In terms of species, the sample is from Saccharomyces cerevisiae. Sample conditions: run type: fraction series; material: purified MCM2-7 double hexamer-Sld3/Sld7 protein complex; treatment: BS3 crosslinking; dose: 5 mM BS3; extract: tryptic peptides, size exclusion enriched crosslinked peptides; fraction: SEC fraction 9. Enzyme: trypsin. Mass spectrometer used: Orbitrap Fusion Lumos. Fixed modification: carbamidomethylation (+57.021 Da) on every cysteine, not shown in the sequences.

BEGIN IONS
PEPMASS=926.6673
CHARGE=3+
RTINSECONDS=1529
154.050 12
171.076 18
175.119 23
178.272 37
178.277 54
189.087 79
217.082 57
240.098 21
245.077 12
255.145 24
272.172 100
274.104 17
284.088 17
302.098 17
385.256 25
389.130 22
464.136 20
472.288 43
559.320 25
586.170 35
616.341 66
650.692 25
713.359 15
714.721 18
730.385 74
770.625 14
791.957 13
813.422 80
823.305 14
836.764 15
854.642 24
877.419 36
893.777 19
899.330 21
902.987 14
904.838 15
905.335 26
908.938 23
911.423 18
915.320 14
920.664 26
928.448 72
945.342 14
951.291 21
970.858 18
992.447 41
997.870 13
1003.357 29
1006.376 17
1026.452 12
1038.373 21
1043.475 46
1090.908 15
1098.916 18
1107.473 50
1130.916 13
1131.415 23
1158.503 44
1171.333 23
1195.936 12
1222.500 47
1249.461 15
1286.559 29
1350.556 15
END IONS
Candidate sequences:
* SEGDEGQADEDEQQDDDM[+15.9949]NGSSLPR + a calcium ion in place of two protons (+37.947 Da) (site open), probability 90%
Fragment matches: y_1 = 175.119, y_2 = 272.172, y_3 = 385.256, y_4 = 472.288, y_5 = 559.320, y_6 = 616.341, y_7 = 730.385, y_8 = 877.419, y_9 = 992.447, y_10 = 1107.473, y_11 = 1222.500, y_12 = 1350.556, y_16^2 = 945.342, y_18^2 = 1038.373, y_20^2 = 1130.916, y_23^3 = 854.642, b_2 = 217.082, b_3 = 274.104, b_4 = 389.130, b_11 = 1171.333, y_2-17 = 255.145, y_7-17 = 713.359, y_8-64 = 813.422, y_9-64 = 928.448, y_10-64 = 1043.475, y_11-64 = 1158.503, y_12-64 = 1286.559, y_18-64^2 = 1006.376, y_20-64^2 = 1098.916, a_2 = 189.087, parent-64^3 = 905.335, parent-18^3 = 920.664, internal-DE = 245.077, internal-EGD-18 = 284.088, internal-EGD = 302.098, y_20^2 13C = 1131.415